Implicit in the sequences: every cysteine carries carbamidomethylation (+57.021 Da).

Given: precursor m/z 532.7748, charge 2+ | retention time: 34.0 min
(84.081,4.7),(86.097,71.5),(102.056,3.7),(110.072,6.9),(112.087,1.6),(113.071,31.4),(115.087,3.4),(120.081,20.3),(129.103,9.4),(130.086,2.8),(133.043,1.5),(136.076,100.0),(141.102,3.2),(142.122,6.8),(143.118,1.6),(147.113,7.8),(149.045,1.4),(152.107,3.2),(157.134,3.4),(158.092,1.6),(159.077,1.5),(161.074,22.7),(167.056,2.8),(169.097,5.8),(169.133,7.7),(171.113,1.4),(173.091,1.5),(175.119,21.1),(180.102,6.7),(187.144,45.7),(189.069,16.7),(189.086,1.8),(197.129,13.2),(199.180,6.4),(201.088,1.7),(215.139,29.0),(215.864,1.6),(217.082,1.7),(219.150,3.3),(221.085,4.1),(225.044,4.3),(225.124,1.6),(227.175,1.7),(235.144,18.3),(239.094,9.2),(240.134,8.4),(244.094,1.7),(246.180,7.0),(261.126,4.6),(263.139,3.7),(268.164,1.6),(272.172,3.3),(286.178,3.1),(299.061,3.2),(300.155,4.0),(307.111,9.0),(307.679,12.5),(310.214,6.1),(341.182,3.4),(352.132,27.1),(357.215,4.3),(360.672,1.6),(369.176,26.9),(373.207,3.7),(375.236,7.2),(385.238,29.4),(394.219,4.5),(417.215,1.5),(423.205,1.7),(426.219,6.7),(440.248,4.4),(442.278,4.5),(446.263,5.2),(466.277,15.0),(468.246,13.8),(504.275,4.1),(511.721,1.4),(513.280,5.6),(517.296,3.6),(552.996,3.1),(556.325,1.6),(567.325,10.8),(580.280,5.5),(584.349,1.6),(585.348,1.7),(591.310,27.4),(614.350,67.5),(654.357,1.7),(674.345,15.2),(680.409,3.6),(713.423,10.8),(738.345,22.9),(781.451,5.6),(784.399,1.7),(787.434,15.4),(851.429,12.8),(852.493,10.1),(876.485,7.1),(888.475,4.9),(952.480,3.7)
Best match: GMYVPAAEVK, very strong, 99%
Modified residues: none
Precursor error: -2.0 ppm
Intensity explained: 37%
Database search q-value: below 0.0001
Observed mass: 1063.535 Da
Order not fixed by the main ion series: G1-M2, A7-E8
Fragment matches:
147.113: y1
246.180: y2
446.263: y4
517.296: y5
614.350: y6
307.679: y6 2+
713.423: y7
357.215: y7 2+
876.485: y8
189.069: b2
352.132: b3
129.103: y1-H2O
130.086: y1-NH3
161.074: a2
240.134: int. PAA
268.164: int. VPA
300.155: int. AEV
369.176: int. PAAE
468.246: int. PAAEV
84.081: imm. K-NH3
102.056: imm. E
136.076: imm. Y
Probably co-isolated: LTLM(+15.99)SESLR (2+, m/z 533.28): y1 175.119, b2 215.139, y3 375.236, y4 504.275, y5 591.310, y6 738.345, y7 851.429, y8 952.480

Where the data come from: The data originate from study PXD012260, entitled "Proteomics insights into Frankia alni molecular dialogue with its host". Sample source (organism): Frankia alni ACN14a. Recorded for this sample: strain: ACN14a. Peptides were produced with trypsin as the protease. Instrument for these spectra: Q Exactive.